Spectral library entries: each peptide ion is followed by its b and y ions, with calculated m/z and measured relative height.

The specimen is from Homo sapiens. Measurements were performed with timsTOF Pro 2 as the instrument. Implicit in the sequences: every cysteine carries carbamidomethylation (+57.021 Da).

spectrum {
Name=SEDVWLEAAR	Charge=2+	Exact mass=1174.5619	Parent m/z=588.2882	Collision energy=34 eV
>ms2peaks
• 745.40;999 <y6>
• 559.32;512 <y5>
• 446.24;443 <y4>
• 844.47;335 <y7>
• 317.19;250 <y3>
• 431.18;211 <b4>
• 332.11;201 <b3>
• 617.26;144 <b5>
• 959.49;124 <y8>
• 730.34;111 <b6>
• 217.08;57 <b2>
}

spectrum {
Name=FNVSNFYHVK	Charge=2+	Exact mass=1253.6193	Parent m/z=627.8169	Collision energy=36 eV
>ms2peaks
• 894.45;999 <y7>
• 262.12;623 <b2>
• 448.22;618 <b4>
• 807.41;303 <y6>
• 383.24;272 <y3>
• 546.30;272 <y4>
• 993.52;194 <y8>
• 693.37;164 <y5>
}

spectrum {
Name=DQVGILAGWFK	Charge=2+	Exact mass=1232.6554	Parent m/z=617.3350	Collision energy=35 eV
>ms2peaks
• 400.18;999 <b4>
• 244.09;940 <b2>
• 891.51;532 <y8>
• 608.32;525 <y5>
• 834.49;496 <y7>
• 537.28;423 <y4>
• 480.26;387 <y3>
• 721.40;365 <y6>
• 294.18;335 <y2>
• 990.58;299 <y9>
}

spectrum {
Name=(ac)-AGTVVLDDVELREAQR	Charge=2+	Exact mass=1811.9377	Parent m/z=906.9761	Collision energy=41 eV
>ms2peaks
• 470.26;999 <b5>
• 371.19;876 <b4>
• 659.36;863 <y5>
• 1343.69;654 <y11>
• 1000.55;148 <y8>
}

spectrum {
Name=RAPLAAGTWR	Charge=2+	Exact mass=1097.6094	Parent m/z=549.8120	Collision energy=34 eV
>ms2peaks
• 637.38;999 <b7>
• 509.32;659 <b5>
• 580.36;629 <b6>
• 774.43;599 <y7>
• 738.43;589 <b8>
• 361.20;500 <y2>
• 462.25;500 <y3>
• 942.52;500 <y9>
• 519.27;450 <y4>
• 661.34;420 <y6>
• 871.48;390 <y8>
• 590.30;110 <y5>
}

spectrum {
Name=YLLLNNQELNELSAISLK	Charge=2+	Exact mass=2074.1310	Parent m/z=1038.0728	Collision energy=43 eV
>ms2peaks
• 731.41;999 <b6>
• 277.15;928 <b2>
• 860.51;908 <y8>
• 347.23;797 <y3>
• 503.32;646 <b4>
• 531.35;616 <y5>
• 460.31;605 <y4>
• 618.38;585 <y6>
• 988.51;535 <b8>
• 1216.68;494 <y11>
• 390.24;434 <b3>
• 1087.64;323 <y10>
• 859.47;303 <b7>
• 974.55;222 <y9>
• 617.37;212 <b5>
• 1458.78;202 <y13>
}

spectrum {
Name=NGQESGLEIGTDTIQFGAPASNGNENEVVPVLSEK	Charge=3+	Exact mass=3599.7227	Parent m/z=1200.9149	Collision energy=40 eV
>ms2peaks
• 672.39;999 <y6>
• 1337.15;719 <y26++>
• 807.90;643 <y15++>
• 1029.51;540 <y20++>
• 363.19;534 <y3>
• 985.46;486 <b10>
• 927.47;472 <y18++>
• 815.35;445 <b8>
• 870.53;431 <y8>
• 1093.54;424 <y21++>
• 1690.79;342 <b16>
• 928.44;335 <b9>
• 1201.53;301 <b12>
• 1413.72;171 <y13>
• 771.46;164 <y7>
• 686.31;130 <b7>
• 955.98;96 <y19++>
• 1086.51;82 <b11>
• 1415.66;75 <b14>
• 999.57;68 <y9>
}

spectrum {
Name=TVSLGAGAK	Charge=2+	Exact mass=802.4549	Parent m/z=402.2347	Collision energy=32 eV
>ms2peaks
• 346.21;999 <y4>
• 403.23;899 <y5>
• 218.15;640 <y2>
• 702.41;453 <y8>
• 201.12;414 <b2>
• 275.17;403 <y3>
• 603.35;386 <y7>
• 288.16;337 <b3>
• 516.31;326 <y6>
• 458.26;215 <b5>
}

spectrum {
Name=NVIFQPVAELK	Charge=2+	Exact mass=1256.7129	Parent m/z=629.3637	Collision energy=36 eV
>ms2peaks
• 656.40;999 <y6>
• 214.12;911 <b2>
• 460.28;456 <y4>
• 784.46;392 <y7>
• 1044.61;304 <y9>
• 931.52;160 <y8>
}

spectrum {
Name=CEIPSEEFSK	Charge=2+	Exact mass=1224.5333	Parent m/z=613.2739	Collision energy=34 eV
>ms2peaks
• 823.38;999 <y7>
• 726.33;418 <y6>
• 290.08;295 <b2>
• 234.14;271 <y2>
• 936.47;271 <y8>
• 639.30;195 <y5>
• 510.26;159 <y4>
• 845.33;96 <b7>
}

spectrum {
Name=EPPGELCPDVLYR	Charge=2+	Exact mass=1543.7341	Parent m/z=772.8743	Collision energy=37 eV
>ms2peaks
• 623.30;999 <b6>
• 451.27;354 <y3>
• 1318.65;290 <y11>
• 550.33;256 <y4>
• 783.33;256 <b7>
• 1035.53;238 <y8>
• 762.41;221 <y6>
• 1164.57;134 <y9>
• 922.45;105 <y7>
• 338.18;52 <y2>
}

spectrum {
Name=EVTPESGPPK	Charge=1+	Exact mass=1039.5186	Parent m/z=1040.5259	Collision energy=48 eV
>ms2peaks
• 341.22;999 <y3>
• 485.27;937 <y5>
• 711.37;702 <y7>
• 398.24;687 <y4>
• 700.31;656 <b7>
• 911.48;562 <y9>
}

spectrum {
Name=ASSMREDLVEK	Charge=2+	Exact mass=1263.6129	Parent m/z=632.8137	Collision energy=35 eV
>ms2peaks
• 890.40;999 <b8>
• 777.32;819 <b7>
• 989.47;550 <b9>
• 732.38;539 <y6>
• 1118.51;292 <b10>
• 1019.52;258 <y8>
}

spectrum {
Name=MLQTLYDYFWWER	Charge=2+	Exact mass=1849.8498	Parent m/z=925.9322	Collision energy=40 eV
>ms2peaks
• 1264.54;999 <y8>
• 1101.48;708 <y7>
• 587.32;638 <b5>
• 676.32;527 <y4>
• 1361.62;513 <b10>
• 245.13;458 <b2>
• 865.41;458 <b7>
• 986.45;402 <y6>
• 474.24;375 <b4>
• 823.39;375 <y5>
• 373.19;347 <b3>
• 1175.54;319 <b9>
• 750.39;250 <b6>
• 1028.48;215 <b8>
• 490.24;160 <y3>
• 1478.67;76 <y10>
}